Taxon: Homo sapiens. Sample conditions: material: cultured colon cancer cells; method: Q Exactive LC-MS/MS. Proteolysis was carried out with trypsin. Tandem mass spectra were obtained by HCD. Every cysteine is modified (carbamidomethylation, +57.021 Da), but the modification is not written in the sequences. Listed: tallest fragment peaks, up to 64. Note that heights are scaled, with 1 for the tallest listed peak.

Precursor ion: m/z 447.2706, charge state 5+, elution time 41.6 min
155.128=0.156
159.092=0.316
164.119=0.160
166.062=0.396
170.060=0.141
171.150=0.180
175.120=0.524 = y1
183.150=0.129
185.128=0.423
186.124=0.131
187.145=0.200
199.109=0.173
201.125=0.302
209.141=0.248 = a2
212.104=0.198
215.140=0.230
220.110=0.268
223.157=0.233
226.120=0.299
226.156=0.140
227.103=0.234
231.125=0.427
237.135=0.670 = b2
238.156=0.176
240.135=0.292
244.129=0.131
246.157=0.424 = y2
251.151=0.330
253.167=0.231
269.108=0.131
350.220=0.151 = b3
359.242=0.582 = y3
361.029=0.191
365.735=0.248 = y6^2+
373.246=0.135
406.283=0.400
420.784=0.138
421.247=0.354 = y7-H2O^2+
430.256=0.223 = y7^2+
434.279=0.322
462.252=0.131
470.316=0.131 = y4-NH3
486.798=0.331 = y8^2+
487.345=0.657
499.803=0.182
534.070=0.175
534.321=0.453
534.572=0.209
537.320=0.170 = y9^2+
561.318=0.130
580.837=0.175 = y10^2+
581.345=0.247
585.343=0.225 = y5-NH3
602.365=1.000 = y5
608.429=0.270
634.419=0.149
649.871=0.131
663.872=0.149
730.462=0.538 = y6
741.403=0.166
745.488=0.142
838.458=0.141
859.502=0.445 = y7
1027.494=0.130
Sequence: VHLRPLKLDSTLEKDKLAR - secure
Precursor mass error: +2.3 ppm; Intensity explained: 38%; Bond coverage: 11 of 18; Species: Homo sapiens; Neutral mass: 2231.317 Da; Order not shown by the fragments: V1-H2, R4-D9, D15-K16